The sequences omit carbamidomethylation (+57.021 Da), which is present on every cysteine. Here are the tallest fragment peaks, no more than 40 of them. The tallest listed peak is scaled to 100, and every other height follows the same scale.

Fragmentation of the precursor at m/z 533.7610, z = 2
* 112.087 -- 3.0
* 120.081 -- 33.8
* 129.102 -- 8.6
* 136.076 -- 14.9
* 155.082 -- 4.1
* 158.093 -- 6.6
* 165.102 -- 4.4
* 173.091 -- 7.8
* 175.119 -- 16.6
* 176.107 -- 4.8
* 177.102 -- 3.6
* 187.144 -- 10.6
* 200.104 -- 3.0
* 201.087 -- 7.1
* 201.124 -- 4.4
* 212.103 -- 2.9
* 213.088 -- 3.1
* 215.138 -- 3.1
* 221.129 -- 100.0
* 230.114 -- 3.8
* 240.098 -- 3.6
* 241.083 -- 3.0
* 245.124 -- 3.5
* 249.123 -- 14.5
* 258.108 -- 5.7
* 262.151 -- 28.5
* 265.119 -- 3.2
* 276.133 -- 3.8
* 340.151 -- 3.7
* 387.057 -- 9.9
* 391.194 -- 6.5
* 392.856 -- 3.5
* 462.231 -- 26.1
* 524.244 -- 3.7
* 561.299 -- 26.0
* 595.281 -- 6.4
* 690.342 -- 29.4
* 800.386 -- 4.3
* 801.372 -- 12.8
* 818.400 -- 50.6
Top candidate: TFQEVAQ[Deamidated]SR, very strong, 99%
Modifications: deamidation on Q7
Chemical formula: C45H71N13O17
Precursor error: -1.5 ppm
Matched intensity: 80%
Bond coverage: 7 of 8
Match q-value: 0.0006
Protein match: Small ribosomal subunit protein uS5 (rpsE, Q31L23)
Location: 164-172
Observed mass: 1065.507 Da
Stretches of unproven order: T1-F2
Matched peaks: 112.087: immonium R-NH3 | 120.081: immonium F | 158.093: y1-NH3 | 173.091: int(AQ[Deamidated]-CO) | 175.119: y1 | 201.087: int(AQ[Deamidated]) | 221.129: a2 | 230.114: int(QE-CO) | 240.098: int(QE-H2O) | 245.124: y2-NH3 | 249.123: b2 | 258.108: int(QE) | 262.151: y2 | 276.133: int(FQ) | 391.194: y3 | 462.231: y4 | 561.299: y5 | 690.342: y6 | 800.386: y7-H2O | 801.372: y7-NH3 | 818.400: y7

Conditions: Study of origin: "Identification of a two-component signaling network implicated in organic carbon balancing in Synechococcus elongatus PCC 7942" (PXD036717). The sample comes from Synechococcus elongatus PCC 7942 = FACHB-805. Conditions of this sample: strain: PCC 7942; material: cells; genotype: sucrose export strain (CscB-SPS); extract: streptavidin-enriched biotinylated proteins; comparison: ManS-APEX2 bait versus parent strain without fusion. The digesting enzyme was trypsin. The peptides were measured on Q Exactive. Note that fragments of known charge are reported as if singly charged.